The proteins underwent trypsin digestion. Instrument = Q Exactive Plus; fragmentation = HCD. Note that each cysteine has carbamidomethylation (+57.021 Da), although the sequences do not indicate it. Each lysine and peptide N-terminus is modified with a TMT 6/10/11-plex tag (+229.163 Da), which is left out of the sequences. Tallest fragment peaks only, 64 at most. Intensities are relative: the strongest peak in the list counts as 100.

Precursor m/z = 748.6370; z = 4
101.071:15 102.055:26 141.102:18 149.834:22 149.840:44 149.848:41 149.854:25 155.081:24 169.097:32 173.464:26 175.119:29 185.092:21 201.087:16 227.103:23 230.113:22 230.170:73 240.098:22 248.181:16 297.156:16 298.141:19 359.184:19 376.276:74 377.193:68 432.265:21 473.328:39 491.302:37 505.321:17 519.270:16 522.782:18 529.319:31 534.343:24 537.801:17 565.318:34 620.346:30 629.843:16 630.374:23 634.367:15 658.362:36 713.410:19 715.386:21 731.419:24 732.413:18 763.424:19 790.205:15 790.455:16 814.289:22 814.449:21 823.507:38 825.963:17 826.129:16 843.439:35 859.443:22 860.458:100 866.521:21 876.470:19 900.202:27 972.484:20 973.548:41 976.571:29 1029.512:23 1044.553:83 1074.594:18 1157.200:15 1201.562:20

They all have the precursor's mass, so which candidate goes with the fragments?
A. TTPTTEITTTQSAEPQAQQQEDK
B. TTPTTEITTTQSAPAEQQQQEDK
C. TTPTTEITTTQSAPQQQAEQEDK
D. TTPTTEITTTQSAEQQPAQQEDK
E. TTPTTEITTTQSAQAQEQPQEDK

Best fit: D
Series b and y, matched ions: 11 for A, 11 for B, 10 for C, 13 for D and 10 for E.

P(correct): 99%
Peak labels:
y1+	376.276
y2+	491.302
y3+	620.346
y5+	876.470
y7+	1044.553
y7++	522.782
b2+	432.265
b3+	529.319
b4+	630.374
b5+	731.419
b6+	860.458
b7+	973.548
b8+	1074.594
y5-NH3+	859.443
b5-H2O+	713.410
internal-QPA	297.156
imm. Q	101.071
imm. E	102.055
tag ion	230.170